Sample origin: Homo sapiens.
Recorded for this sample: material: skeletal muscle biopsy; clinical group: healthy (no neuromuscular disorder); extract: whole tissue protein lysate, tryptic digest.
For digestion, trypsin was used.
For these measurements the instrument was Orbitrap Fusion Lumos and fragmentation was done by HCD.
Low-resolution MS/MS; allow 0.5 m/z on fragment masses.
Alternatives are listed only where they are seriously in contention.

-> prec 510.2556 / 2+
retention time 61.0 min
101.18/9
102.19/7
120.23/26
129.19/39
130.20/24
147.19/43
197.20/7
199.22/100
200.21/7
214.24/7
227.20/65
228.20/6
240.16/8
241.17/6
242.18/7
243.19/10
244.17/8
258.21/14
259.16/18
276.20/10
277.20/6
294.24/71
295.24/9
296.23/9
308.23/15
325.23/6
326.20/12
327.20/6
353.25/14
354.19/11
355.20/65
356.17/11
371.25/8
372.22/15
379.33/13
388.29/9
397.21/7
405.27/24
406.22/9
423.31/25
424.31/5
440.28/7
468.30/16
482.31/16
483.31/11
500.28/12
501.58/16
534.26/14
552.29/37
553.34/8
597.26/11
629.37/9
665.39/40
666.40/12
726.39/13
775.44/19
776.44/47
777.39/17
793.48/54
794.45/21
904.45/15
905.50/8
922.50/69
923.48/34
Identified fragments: 147.19 = y_1, 294.24 = y_2, 423.31 = y_3, 552.29 = y_4, 665.39 = y_5, 793.48 = y_6, 397.21 = y_6^2, 922.50 = y_7, 227.20 = b_2, 355.20 = b_3, 468.30 = b_4, 597.26 = b_5, 726.39 = b_6, 129.19 = y_1-H2O, 276.20 = y_2-H2O, 405.27 = y_3-H2O, 534.26 = y_4-H2O, 775.44 = y_6-H2O, 776.44 = y_6-NH3, 904.45 = y_7-H2O, 199.22 = a_2, 440.28 = a_4, 501.58 = p-H2O^2, 120.23 = immonium F, 356.17 = b_3 iso1, 424.31 = y_3 iso1, 553.34 = y_4 iso1, 666.40 = y_5 iso1, 777.39 = y_6-NH3 iso1, 794.45 = y_6 iso1, 923.48 = y_7 iso1
Best hit: PEQIEEFK (99%)
Modifications: none
Theoretical neutral mass: 1018.4971 Da
Precursor mass error: -0.5 ppm
Backbone bonds with an ion: 7 of 7
Taxon: Homo sapiens
Precursor neutral mass: 1018.497 Da